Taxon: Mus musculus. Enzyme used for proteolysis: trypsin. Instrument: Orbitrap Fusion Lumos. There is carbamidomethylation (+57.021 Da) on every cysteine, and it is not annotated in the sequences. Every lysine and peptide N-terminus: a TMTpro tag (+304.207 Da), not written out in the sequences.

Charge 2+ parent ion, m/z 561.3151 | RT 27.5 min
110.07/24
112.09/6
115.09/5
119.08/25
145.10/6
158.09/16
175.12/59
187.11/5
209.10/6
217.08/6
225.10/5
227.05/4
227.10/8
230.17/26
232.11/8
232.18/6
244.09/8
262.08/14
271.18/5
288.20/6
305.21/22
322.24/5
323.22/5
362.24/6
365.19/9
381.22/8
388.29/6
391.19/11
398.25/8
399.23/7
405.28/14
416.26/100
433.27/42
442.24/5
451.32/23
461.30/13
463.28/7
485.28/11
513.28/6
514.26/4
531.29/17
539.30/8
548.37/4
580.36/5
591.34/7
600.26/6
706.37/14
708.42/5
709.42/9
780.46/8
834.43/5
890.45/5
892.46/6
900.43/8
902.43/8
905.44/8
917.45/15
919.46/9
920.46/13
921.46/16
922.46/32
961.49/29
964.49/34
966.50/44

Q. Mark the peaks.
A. imm R-NH3 at 112.09, y1-NH3 at 158.09, y1 at 175.12, y2-NH3 at 271.18, y2 at 288.20, whole tag at 305.21, b1 at 362.24, y3-H2O at 398.25, y3-NH3 at 399.23, y3 at 416.26, b2 at 463.28, y4-H2O at 513.28, y4-NH3 at 514.26, y4 at 531.29, b3 at 591.34, b4 at 706.37, b5 at 834.43

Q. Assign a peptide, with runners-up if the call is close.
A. GTQN[Deamidated]QLR
Probability correct: 99%
Runners-up: -

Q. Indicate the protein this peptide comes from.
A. Zinc finger RNA-binding protein (Zfr, O88532), residues 377 to 383.

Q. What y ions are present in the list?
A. y1, y2, y3 and y4.

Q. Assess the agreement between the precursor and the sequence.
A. That is an error of -0.4 ppm, since the calculated m/z is 561.3153.